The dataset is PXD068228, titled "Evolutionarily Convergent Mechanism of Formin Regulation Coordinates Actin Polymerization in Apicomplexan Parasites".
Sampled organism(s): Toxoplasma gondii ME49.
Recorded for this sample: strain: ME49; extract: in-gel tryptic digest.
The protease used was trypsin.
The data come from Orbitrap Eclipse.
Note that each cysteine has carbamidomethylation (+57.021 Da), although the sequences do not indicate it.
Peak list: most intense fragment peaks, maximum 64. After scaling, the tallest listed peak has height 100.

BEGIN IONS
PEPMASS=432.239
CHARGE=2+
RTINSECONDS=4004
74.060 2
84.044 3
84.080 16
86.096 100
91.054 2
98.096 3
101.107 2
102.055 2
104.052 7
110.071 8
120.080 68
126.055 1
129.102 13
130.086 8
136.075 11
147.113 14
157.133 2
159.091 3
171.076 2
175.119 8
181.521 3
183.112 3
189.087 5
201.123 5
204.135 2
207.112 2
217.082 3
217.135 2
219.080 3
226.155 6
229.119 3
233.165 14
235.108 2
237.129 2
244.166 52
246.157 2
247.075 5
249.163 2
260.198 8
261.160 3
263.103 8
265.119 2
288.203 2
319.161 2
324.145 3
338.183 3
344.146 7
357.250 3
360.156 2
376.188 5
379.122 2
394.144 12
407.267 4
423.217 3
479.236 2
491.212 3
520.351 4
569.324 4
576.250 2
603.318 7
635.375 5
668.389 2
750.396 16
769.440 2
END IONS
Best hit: IFDMIPK, probability 99%
Modified residues: none
Calculated mass: 862.4623 Da
Bonds covered: 5 of 6
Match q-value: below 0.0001
From protein: Erythrocyte membrane pfemp3, related protein (TGME49_268580, S8G906)
Location: 369-375
Taxon: Toxoplasma gondii
What each peak is:
ion	m/z
imm L/I	86.096
imm F	120.080
y2	244.166
imm K-NH3	84.080
a2	233.165
y1	147.113
y1-H2O	129.102
int. FDM	394.144
int. FD	263.103
y1-NH3	130.086
imm M	104.052
y5	603.318
y2-H2O	226.155
b3	376.188
int. DM	247.075
b2	261.160
y3	357.250
int. DM-CO	219.080
int. DMI	360.156
imm K	101.107
int. FD-CO	235.108